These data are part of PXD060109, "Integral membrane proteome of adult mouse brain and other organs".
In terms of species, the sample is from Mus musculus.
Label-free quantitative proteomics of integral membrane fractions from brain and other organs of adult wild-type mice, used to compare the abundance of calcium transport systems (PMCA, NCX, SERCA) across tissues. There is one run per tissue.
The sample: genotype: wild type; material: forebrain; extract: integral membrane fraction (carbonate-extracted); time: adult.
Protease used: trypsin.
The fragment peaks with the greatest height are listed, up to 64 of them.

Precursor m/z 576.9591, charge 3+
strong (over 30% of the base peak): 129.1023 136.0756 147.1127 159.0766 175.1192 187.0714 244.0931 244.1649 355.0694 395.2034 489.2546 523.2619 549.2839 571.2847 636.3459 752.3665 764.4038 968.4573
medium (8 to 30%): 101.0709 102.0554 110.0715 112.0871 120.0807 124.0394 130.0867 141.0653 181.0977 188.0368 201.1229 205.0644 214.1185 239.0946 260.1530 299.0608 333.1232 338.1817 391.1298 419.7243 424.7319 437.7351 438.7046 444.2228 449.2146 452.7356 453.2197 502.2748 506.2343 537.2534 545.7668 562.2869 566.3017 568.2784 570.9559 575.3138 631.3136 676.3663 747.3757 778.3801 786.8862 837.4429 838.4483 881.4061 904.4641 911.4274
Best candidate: RAD[Dehydrated]QLADESLESTRR
Certainty: 85%
Could also be: anything else (prob. 15%)
PTMs: dehydration on D3 | Calculated monoisotopic mass: 1727.8551 Da | Bond coverage: 8 of 14 | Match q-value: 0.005 | Protein: Synaptosomal-associated protein 25 (Snap25, P60879) | Taxon: Mus musculus | Residues whose order the peaks leave open: A2-Q4, A6-D7, L10-E11, S12-R14
Peak labels:
Imm-Q 101.0709
Imm-E 102.0554
Imm-R-17 112.0871
y1 175.1192
y4^2 260.1530
y7^2 424.7319
b4 453.2197
y8^2 489.2546
y4-17 502.2748
b5-17 549.2839
b5 566.3017
parent-18^3 570.9559
parent-17^3 571.2847
y5-17 631.3136
b7 752.3665
y14-17^2 778.3801
y14^2 786.8862
b8 881.4061
b9 968.4573